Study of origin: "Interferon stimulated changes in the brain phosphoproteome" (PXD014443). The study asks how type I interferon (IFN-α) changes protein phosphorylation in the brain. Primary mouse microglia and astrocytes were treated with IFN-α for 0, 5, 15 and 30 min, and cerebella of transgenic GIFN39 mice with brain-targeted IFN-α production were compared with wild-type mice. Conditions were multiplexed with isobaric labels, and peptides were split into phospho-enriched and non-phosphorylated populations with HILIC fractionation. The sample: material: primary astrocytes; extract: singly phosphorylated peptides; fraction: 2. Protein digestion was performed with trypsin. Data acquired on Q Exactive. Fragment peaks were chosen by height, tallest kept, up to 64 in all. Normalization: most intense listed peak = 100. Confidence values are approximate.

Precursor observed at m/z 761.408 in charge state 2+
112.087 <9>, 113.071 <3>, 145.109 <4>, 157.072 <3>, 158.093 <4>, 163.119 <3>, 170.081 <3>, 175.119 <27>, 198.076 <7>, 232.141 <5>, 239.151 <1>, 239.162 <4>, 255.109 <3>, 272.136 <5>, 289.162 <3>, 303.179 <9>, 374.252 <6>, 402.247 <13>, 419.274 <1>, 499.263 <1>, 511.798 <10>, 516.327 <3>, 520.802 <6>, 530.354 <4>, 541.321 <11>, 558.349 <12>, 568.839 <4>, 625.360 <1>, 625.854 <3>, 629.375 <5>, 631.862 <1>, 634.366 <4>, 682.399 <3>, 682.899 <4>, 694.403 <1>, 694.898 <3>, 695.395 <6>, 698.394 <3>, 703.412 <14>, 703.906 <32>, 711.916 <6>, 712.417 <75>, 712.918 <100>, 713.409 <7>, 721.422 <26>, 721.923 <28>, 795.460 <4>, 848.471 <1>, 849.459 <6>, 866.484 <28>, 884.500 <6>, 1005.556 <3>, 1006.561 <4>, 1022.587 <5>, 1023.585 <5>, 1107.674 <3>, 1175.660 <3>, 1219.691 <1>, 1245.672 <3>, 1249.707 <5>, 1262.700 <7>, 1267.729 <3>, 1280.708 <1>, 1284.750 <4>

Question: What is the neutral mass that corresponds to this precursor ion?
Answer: Taking the proton mass 1.00728 off the m/z and then multiplying by 2 gives 1520.801 Da.

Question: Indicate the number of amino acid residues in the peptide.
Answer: 12 residues in total.

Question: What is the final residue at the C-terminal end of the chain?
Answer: That is arginine (R).

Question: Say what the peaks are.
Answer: 175.119 -> y1 +R | 289.162 -> y2 +N | 629.375 -> y5 +LNL | 232.141 -> b1 +[iTRAQ4plex]-S | 303.179 -> b2 +A | 402.247 -> b3 +V | 558.349 -> b4 +R | 158.093 -> y1-NH3 | 272.136 -> y2-NH3 | 499.263 -> y4-NH3 | 698.394 -> y6-H3PO4 | 866.484 -> y8-H3PO4 | 541.321 -> b4-NH3 | 795.460 -> b7-H3PO4 | 1022.587 -> b9-H3PO4 | 511.798 -> b9-H3PO4++ | 1249.707 -> b11-H3PO4 | 625.360 -> b11-H3PO4++ | 374.252 -> a3 | 530.354 -> a4 | 712.417 -> prec-H3PO4++ | 112.087 -> imm. R-NH3 | 145.109 -> whole tag | 712.918 -> prec-H3PO4++ iso1 | 1023.585 -> b9-H3PO4 iso1

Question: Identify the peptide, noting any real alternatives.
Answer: [iTRAQ4plex]-SAVRPAS[Phospho]LNLNR (confidence 0.99)

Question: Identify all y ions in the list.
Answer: y1, y2 and y5.